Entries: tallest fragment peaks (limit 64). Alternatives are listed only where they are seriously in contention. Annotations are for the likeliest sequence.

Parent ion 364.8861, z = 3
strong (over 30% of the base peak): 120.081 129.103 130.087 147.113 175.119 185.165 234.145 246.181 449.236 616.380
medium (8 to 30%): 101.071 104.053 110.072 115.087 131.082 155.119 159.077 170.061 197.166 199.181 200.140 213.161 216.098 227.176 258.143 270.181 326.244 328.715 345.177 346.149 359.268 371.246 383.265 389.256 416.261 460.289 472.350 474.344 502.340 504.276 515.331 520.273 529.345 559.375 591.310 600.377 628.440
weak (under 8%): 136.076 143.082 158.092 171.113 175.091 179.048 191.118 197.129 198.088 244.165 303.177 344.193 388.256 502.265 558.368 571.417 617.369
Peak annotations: 101.07 = immonium Q; 120.08 = immonium F; 129.10 = y1-H2O; 130.09 = y1-NH3; 147.11 = y1; 234.15 = y2; 344.19 = y3-H2O; 345.18 = y3-NH3; 371.25 = b3-H2O; 389.26 = b3; 449.24 = y4; 474.34 = a4; 502.27 = y5-H2O; 502.34 = b4; 520.27 = y5; 591.31 = y6
Assignment: KFLLAASQSK [confident, 99%]
Molecular formula: C50H85N13O14
Taxon: Neurospora crassa
Neutral mass: 1091.636 Da
Order not fixed by the main ion series: K1-L3, S7-Q8

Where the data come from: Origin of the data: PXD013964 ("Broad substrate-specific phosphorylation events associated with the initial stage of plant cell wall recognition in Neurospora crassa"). Organism of origin: Neurospora crassa. Sample conditions: strain: FGSC 2489; genotype: wild type; medium: Vogel's salts, pre-grown on 2% sucrose; treatment: cellobiose; dose: 0.5%; time: 2 minute. Peptides were produced with trypsin as the protease. The spectra were recorded on Q Exactive.